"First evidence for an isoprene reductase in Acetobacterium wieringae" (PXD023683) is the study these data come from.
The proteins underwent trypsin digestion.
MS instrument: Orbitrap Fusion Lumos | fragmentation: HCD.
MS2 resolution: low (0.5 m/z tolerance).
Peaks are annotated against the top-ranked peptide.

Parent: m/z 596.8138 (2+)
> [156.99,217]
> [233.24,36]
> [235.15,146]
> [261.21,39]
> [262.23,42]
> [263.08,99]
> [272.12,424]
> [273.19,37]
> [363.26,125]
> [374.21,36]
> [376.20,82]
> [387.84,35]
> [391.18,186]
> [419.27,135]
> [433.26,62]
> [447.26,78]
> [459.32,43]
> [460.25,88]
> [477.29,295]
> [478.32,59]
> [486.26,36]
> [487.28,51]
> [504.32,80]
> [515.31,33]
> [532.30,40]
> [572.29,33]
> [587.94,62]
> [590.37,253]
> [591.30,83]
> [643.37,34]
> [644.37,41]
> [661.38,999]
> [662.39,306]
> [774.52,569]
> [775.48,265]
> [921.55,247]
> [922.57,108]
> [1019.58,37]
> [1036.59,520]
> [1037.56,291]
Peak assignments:
661.38 → y6
774.52 → y7
1036.59 → y9
272.12 → b3
662.39 → y6 isotope
477.29 → y4
1037.56 → y9 isotope
775.48 → y7 isotope
590.37 → y5
921.55 → y8
156.99 → b2
391.18 → a4
419.27 → b4
363.26 → y3
922.57 → y8 isotope
460.25 → y4-NH3
591.30 → y5 isotope
504.32 → a5
587.94 → p-H2O^2+
478.32 → y4 isotope
459.32 → y4-H2O
262.23 → y2
644.37 → y6-NH3
532.30 → b5
1019.58 → y9-NH3
387.84 → y7^2+
643.37 → y6-H2O
572.29 → y5-H2O
515.31 → b5-NH3
Call: GVDFIAINTDK, very strong
Theoretical neutral mass: 1191.6136 Da
Precursor mass error: -0.4 ppm
Intensity explained: 89%
Cleavages seen: 8 of 10
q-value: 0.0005
Precursor neutral mass: 1191.613 Da
Order not shown by the fragments: G1-V2, D10-K11